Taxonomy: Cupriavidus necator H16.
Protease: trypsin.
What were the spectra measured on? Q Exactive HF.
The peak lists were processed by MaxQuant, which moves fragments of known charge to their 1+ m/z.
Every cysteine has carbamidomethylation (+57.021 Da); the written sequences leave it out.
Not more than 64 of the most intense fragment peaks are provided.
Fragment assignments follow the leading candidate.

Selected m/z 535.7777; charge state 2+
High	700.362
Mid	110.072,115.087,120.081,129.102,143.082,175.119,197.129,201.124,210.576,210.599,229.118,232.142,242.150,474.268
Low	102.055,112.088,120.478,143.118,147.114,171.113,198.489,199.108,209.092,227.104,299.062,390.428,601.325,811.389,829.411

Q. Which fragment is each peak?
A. imm E = 102.055, imm R-NH3 = 112.088, a2 = 115.087, b2 = 143.082, int(AV-CO) = 143.118, int(AV) = 171.113, y1 = 175.119, int(EP-CO) = 199.108, int(VE-CO) = 201.124, int(EP-H2O) = 209.092, int(EP) = 227.104, int(VE) = 229.118, y2 = 232.142, b3 = 242.150, y4 = 474.268, y6 = 700.362, y7-H2O = 811.389, y7 = 829.411

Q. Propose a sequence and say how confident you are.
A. AAVEPELEGR
P(correct): 99%

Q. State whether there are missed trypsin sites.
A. No, none.

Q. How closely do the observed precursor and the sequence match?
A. Calculation gives m/z 535.7775, hence an error of +0.4 ppm.